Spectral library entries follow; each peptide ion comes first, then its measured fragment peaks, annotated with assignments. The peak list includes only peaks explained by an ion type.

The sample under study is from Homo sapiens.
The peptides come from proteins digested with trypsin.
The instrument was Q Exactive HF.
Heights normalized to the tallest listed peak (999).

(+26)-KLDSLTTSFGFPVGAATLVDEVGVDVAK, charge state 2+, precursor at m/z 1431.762
```text
- 127.123 = 127 <a1>
- 147.112 = 100 <y1>
- 155.118 = 153 <b1>
- 218.150 = 212 <y2>
- 317.218 = 412 <y3>
- 325.188 = 100 <int(PVGA)>
- 371.192 = 178 <int(VGVD)>
- 383.230 = 194 <b3>
- 432.246 = 364 <y4>
- 555.353 = 148 <a5>
- 565.331 = 104 <b5-H2O>
- 583.346 = 368 <b5>
- 588.335 = 863 <y6>
- 666.383 = 110 <b6-H2O>
- 684.393 = 378 <b6>
- 687.406 = 182 <y7>
- 785.436 = 112 <b7>
- 816.443 = 616 <y8>
- 860.450 = 136 <b17++>
- 908.485 = 103 <b18-NH3++>
- 931.466 = 465 <y9>
- 1001.514 = 205 <b9-H2O>
- 1030.536 = 173 <y10>
- 1205.622 = 137 <b11-H2O>
- 1206.608 = 186 <b11-NH3>
- 1223.638 = 704 <b11>
- 1315.692 = 153 <y13>
- 1443.755 = 451 <y15>
- 1639.890 = 999 <y17>
- 1843.975 = 154 <y19>
```
Match confidence: 90%